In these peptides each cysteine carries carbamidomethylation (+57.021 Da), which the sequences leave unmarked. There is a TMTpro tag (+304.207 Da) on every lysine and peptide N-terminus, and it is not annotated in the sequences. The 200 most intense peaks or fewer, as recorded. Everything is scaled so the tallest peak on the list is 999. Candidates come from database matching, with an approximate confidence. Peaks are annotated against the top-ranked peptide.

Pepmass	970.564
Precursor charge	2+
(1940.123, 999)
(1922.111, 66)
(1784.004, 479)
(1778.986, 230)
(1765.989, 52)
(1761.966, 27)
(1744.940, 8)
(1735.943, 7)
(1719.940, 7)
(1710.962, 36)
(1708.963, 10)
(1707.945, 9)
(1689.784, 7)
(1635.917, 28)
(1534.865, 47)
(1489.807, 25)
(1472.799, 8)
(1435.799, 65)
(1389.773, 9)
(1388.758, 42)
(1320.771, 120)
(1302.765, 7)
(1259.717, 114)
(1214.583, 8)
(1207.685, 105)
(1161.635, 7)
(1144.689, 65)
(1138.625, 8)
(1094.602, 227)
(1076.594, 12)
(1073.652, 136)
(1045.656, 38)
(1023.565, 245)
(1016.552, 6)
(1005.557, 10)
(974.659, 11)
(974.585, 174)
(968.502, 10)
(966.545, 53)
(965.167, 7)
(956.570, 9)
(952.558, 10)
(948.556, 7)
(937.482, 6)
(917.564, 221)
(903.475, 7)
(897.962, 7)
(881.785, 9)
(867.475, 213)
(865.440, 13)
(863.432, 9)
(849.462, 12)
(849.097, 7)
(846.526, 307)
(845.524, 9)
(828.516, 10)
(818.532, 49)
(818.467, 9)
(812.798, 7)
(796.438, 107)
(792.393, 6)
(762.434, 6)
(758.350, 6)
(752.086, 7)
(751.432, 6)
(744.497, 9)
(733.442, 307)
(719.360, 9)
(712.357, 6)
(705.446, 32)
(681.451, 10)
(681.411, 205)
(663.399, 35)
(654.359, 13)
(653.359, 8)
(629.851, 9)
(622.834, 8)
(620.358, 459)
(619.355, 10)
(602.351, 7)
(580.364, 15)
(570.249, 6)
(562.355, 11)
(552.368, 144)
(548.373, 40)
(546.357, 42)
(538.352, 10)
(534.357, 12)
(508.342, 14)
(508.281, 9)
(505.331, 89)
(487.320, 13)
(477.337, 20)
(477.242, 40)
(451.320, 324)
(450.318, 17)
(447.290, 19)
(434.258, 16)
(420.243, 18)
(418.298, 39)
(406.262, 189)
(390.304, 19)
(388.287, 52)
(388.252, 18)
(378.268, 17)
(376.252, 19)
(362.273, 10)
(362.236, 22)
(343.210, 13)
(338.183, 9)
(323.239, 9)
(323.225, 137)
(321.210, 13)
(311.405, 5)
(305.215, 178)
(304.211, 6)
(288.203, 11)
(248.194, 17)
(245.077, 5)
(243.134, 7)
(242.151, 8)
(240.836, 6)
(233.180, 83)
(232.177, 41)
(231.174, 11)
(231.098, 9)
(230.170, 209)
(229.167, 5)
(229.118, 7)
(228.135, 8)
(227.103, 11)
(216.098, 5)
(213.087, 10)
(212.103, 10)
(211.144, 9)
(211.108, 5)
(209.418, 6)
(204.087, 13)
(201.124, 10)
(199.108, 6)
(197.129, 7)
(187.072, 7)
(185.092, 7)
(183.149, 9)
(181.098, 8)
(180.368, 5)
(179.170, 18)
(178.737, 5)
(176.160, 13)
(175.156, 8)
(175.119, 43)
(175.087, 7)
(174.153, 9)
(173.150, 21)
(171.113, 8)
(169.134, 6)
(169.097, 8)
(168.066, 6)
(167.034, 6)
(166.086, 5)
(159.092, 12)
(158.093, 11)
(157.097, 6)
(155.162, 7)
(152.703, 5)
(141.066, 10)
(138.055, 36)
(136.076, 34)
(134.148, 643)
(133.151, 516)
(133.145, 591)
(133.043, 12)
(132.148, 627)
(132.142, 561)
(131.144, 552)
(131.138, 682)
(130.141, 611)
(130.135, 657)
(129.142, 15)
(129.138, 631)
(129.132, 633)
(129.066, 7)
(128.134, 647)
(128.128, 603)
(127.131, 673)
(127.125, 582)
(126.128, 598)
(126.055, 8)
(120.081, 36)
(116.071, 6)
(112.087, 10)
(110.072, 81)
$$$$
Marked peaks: 451.320 = y1+ +K, 552.368 = y2+ +T, 681.411 = y3+ +Q(+0.98), 796.438 = y4+ +D, 867.475 = y5+ +A, 966.545 = y6+ +V, 1023.565 = y7+ +G, 1094.602 = y8+ +A, 1207.685 = y9+ +L, 1320.771 = y10+ +L, 1435.799 = y11+ +D, 1534.865 = y12+ +V, 406.262 = b1+ +T, 505.331 = b2+ +V, 620.358 = b3+ +D, 733.442 = b4+ +L, 846.526 = b5+ +L, 917.564 = b6+ +A, 974.585 = b7+ +G, 1073.652 = b8+ +V, 1144.689 = b9+ +A, 1259.717 = b10+ +D, 1388.758 = b11+ +Q(+0.98), 1489.807 = b12+ +T, 534.357 = y2-H2O+, 663.399 = y3-H2O+, 849.462 = y5-H2O+, 1005.557 = y7-H2O+, 1076.594 = y8-H2O+, 1302.765 = y10-H2O+, 487.320 = b2-H2O+, 602.351 = b3-H2O+, 828.516 = b5-H2O+, 956.570 = b7-H2O+, 378.268 = a1+, 477.337 = a2+, 705.446 = a4+, 818.532 = a5+, 1045.656 = a8+, 1940.123 = precursor+, 129.066 = internal AG, 157.097 = internal GV, 171.113 = internal VA, 187.072 = internal AD, 201.124 = internal DL-CO, 213.087 = internal Q(+0.98)T-H2O, 228.135 = internal AGV, 229.118 = internal DL, 231.098 = internal Q(+0.98)T, 242.151 = internal LAG, 245.077 = internal DQ(+0.98), 305.215 = intact tag, 126.128 = tag reporter, 127.125 = tag reporter, 127.131 = tag reporter, 128.128 = tag reporter, 128.134 = tag reporter, 129.132 = tag reporter, 129.138 = tag reporter, 129.142 = tag reporter, 130.135 = tag reporter, 130.141 = tag reporter, 131.138 = tag reporter, 131.144 = tag reporter, 132.142 = tag reporter, 132.148 = tag reporter, 133.145 = tag reporter, 133.151 = tag reporter, 134.148 = tag reporter, 1389.773 = b11+ M+1
Ranking:
- TVDLLAGVADQ(+0.98)TK (confidence 0.99)
Mods: deamidation on Q11
Monoisotopic mass: 1939.1123 Da
Explained intensity: 85%
Bonds covered: 12 of 12
Protein match: Calcium-binding mitochondrial carrier protein Aralar1 (SLC25A12, A0A9F2QY69)
Organism: Python bivittatus
Neutral mass: 1939.113 Da

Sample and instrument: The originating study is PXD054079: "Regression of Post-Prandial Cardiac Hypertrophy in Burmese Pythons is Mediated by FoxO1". Taxonomy: Python bivittatus. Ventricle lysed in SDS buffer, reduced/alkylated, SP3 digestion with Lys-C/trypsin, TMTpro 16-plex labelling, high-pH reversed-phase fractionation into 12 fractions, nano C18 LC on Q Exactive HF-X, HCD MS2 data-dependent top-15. Experimental condition: material: heart ventricle tissue; mixed: pooled feeding timepoints (TMT multiplex). enzyme=trypsin. The peptides were measured on Q Exactive HF-X. Peaks come from MaxQuant's processed lists, in which most multiply charged fragments are given as 1+.